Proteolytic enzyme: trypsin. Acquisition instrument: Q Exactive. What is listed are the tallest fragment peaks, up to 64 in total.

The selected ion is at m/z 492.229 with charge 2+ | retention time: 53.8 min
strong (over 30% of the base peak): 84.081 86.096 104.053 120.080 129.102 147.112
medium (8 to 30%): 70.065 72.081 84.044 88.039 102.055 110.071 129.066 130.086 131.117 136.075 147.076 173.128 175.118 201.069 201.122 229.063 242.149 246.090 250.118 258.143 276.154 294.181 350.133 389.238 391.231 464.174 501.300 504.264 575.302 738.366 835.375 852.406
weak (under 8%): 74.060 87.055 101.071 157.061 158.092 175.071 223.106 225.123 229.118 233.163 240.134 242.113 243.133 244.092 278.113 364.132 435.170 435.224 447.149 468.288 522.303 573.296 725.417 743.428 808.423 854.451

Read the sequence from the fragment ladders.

Charge 2+ and m/z 492.229 put the neutral mass of the precursor at 982.443 Da.

y ladder from the C-terminus, baseline water + proton = 19.018:
y1 147.112: +128.094 = K
y2 276.154: +129.042 = E
y3 389.238: +113.084 = L/I
y4 504.264: +115.026 = D
y5 575.302: +71.038 = A
y6 738.366: +163.064 = Y
y7 852.406: +114.040 = N
Gap between the last y ion and the whole peptide (MH+): 131.04 = M

The peptide matched here is MNYADIEK; its mass is calculated as 982.443 Da. The ladders do not distinguish L from I.

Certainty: confident, 99%
Assigned peaks:
104.053	M immonium
86.096	L/I immonium
129.102	y1-H2O
84.081	K-NH3 immonium
147.112	y1
136.075	Y immonium
276.154	y2
738.366	y6
575.302	y5
102.055	E immonium
350.133	internal YAD
130.086	y1-NH3
258.143	y2-H2O
246.090	b2
84.044	E-H2O immonium
504.264	y4
389.238	y3
229.063	b2-NH3
852.406	y7
201.122	internal DI-CO
250.118	internal NY-CO
464.174	internal NYAD
88.039	D immonium
835.375	y7-NH3
87.055	N immonium
278.113	internal NY
243.133	internal IE
225.123	internal IE-H2O
229.118	internal DI